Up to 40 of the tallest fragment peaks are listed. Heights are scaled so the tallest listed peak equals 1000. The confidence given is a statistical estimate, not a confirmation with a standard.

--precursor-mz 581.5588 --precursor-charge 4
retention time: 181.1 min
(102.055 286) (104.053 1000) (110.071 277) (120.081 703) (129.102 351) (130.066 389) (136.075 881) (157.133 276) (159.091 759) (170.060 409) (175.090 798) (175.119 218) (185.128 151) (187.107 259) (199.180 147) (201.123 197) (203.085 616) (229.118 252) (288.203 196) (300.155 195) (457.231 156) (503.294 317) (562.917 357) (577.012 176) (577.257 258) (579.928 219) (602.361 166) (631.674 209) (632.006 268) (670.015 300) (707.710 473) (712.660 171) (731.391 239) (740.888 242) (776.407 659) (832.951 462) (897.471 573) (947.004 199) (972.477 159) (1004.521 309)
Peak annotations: y1 +R (175.119), y5 (577.257), y12(2+) (740.888), y13(2+) +A (776.407), y14(2+) +I (832.951), y15(2+) +E (897.471), y16(2+) +V (947.004), y16(3+) (631.674), y17(2+) +D (1004.521), y17(3+) (670.015), y18(3+) +L (707.710), y19(3+) +A (731.391), b2 +MA (203.085), a2 (175.090), AL-28 internal (157.133), AL internal (185.128), LD-28 internal (201.123), LD internal (229.118), ALD internal (300.155), LDVE internal (457.231), imm E (102.055), imm M (104.053), imm Y (136.075), y16(3+) isotope (632.006)
Interpretation: MALDVEIATYRKLLEGEESR (0.99)
Mods: none
Molecular formula: C100H167N27O34S
Calculated mass: 2322.1889 Da
Error: +7.4 ppm
Share of listed intensity explained: 65%
Cleavages seen: 10 of 19
From protein: Desmin (DES, P17661)
Residues whose order the peaks leave open: T9-E15, G16-S19

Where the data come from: The sample was taken from Homo sapiens. Experimental condition: material: prostate tissue (FFPE radical prostatectomy); extract: whole cell protein extract, SAX fractionated; method: Super-SILAC spike-in reference, Q Exactive. Enzyme used for proteolysis: trypsin. The fragmentation method was HCD.